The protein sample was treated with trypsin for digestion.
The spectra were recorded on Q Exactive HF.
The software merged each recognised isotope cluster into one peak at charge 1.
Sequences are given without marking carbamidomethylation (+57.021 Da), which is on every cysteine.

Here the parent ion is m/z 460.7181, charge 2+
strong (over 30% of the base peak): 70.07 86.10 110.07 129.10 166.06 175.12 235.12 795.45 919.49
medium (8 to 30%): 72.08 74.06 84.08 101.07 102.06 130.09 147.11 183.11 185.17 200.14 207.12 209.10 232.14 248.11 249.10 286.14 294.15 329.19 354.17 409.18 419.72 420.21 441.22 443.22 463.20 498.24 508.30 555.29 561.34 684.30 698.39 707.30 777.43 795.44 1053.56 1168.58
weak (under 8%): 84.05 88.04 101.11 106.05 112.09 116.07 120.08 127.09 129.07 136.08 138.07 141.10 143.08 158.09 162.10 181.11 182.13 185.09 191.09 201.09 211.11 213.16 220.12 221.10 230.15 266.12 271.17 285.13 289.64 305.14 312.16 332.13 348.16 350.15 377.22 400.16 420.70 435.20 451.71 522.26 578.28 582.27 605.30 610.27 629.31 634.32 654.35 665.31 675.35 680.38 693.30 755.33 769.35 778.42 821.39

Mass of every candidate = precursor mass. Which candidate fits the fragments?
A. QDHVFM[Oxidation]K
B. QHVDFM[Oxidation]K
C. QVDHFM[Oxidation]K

C (QVDHFM[Oxidation]K). How many b and y ions does each candidate match? 3 for A, 4 for B and 6 for C.

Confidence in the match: confident, 99%
Matched peaks: 110.07 -> H immonium; 129.10 -> y1-18; 84.08 -> K-17 immonium; 72.08 -> V immonium; 147.11 -> y1; 463.20 -> b4-17; 200.14 -> a2; 294.15 -> y2; 101.07 -> a1; 130.09 -> y1-17; 441.22 -> y3; 120.08 -> F immonium; 84.05 -> Q-17 immonium; 230.15 -> y2-64; 610.27 -> b5-17; 451.71 -> p-18(2+); 693.30 -> y5; 305.14 -> b5-18(2+); 289.64 -> y4(2+); 629.31 -> y5-64; 88.04 -> D immonium; 211.11 -> b2-17; 578.28 -> y4; 101.11 -> K immonium